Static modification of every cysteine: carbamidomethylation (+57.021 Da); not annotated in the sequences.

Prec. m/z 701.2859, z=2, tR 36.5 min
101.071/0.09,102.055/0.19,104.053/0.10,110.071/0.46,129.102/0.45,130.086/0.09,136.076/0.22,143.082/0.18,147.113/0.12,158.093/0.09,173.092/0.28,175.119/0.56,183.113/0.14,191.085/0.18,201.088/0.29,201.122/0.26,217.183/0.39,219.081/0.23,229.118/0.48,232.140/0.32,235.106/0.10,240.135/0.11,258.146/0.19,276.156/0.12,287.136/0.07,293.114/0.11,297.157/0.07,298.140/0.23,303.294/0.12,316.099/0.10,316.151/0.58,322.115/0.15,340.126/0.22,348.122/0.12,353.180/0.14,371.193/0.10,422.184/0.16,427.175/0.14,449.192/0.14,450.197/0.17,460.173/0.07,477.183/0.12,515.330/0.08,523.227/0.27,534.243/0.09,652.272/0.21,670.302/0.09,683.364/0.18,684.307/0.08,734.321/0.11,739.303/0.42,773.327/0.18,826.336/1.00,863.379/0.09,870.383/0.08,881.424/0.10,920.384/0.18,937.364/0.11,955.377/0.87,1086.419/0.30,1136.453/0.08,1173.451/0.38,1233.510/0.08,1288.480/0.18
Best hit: LDSMESSETSCR (confidence 0.99)
Precursor mass error: +1.7 ppm
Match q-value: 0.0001
Organism: Homo sapiens
Precursor neutral mass: 1400.557 Da
Residues the ladder does not order: S10-C11
Identified fragments: imm. E (102.055); imm. M (104.053); y1-NH3 (158.093); y1 (175.119); int. SM-CO (191.085); a2 (201.122); int. SM (219.081); b2 (229.118); b3-H2O (298.140); b3 (316.151); int. SME (348.122); y3 (422.184); y4 (523.227); y5 (652.272); y6 (739.303); y7 (826.336); y8-H2O (937.364); y8 (955.377); y9 (1086.419); y10 (1173.451); y11 (1288.480)

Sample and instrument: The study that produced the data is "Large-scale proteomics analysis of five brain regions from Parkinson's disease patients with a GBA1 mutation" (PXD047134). organism=Homo sapiens. Conditions of this sample: material: brain tissue; clinical group: idiopathic Parkinson's disease. Digestion was done with trypsin. The instrument in this experiment was Q Exactive HF; ions were fragmented by HCD.